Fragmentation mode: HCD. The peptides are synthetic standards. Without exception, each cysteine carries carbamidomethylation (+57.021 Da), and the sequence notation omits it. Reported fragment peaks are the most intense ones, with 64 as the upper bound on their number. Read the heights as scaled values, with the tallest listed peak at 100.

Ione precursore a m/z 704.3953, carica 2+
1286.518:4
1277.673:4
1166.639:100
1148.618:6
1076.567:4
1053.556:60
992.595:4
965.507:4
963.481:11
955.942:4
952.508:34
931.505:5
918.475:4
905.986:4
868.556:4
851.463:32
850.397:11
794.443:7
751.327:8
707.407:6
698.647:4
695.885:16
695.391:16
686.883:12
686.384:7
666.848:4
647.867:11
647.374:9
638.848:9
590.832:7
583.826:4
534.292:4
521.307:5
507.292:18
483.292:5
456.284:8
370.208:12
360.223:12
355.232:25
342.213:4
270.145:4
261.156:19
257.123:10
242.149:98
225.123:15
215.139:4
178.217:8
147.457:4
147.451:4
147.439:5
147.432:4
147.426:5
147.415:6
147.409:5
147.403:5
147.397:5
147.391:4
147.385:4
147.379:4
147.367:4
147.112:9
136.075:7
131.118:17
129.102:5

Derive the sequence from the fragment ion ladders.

The neutral mass of the precursor (m/z 704.3953, 2+) is 1406.776 Da.

y series, reading in from the C-terminus, initial value water plus a proton (19.018):
y1 147.112: +128.094 = K
y2 261.156: +114.044 = N
y3 360.223: +99.067 = V
y4 507.292: +147.069 = F
y6 707.407: +200.115 = a gap (could be L/I + S, or T + V, in either order)
y7 794.443: +87.036 = S
y8 851.463: +57.020 = G
y9 952.508: +101.045 = T
y10 1053.556: +101.048 = T
y11 1166.639: +113.083 = L/I
Remaining mass between the last y ion and MH+: 241.14 = a gap (could be L/I + Q, in either order)

Stepping through the b ions from the N-terminus, beginning from a proton (1.007):
b2 242.149: +241.142 = a gap (could be L/I + Q, in either order)
b3 355.232: +113.083 = L/I
b4 456.284: +101.052 = T

Result: [241.142]LTTGS[200.115]FVNK, incomplete where a mass is shown. Any L could be I.

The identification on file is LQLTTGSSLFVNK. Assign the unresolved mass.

241.142: LQ, 241.143 by calculation
200.115: SL, 200.116 by calculation
Calculated mass 1406.777 Da; observed 1406.776 Da.

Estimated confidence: very strong, 99%
Assignments: 129.102 is y1-H2O, 147.112 is y1, 215.139 is int. LT, 225.123 is b2-NH3, 242.149 is b2, 261.156 is y2, 342.213 is y3-H2O, 355.232 is b3, 360.223 is y3, 456.284 is b4, 507.292 is y4, 583.826 is y11++, 638.848 is y12-H2O++, 695.391 is precursor-H2O++, 695.885 is precursor-NH3++, 707.407 is y6, 794.443 is y7, 851.463 is y8, 952.508 is y9, 1053.556 is y10, 1166.639 is y11, 1277.673 is y12-NH3